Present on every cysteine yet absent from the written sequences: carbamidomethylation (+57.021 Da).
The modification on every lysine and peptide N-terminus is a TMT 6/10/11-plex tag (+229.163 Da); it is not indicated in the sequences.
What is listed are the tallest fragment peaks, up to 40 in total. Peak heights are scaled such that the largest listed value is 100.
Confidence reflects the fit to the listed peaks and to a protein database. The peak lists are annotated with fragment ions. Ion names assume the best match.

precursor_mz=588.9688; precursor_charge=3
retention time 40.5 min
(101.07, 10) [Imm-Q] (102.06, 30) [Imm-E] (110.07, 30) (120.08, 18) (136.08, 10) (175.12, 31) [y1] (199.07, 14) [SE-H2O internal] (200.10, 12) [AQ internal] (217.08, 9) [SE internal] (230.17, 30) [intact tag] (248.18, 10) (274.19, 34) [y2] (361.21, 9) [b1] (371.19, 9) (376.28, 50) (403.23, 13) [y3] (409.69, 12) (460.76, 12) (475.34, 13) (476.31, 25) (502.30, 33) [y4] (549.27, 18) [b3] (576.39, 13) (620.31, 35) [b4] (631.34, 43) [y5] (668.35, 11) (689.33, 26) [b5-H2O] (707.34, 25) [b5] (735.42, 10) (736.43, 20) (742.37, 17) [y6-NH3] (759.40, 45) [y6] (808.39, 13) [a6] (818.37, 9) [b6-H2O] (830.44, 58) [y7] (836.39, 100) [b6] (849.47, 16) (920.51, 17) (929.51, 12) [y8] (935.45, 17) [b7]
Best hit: MMGASEVAQEVEVR - 99%
Modifications: only the fixed ones; Formula: C70[13C]4H126N19[15N]O25S2; Calculated monoisotopic mass: 1763.8749 Da; Cleavages seen: 12 of 13; Neutral mass: 1763.885 Da; Order not shown by the fragments: M2-G3

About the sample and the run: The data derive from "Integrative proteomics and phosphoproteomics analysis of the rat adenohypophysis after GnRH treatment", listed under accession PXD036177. Taxonomy: Rattus norvegicus. The sample: material: adenohypophysis; multiplexed conditions: negative control and GnRH (gonadorelin) treated. Proteins were subjected to digestion with trypsin. Which instrument and fragmentation? Q Exactive HF and HCD.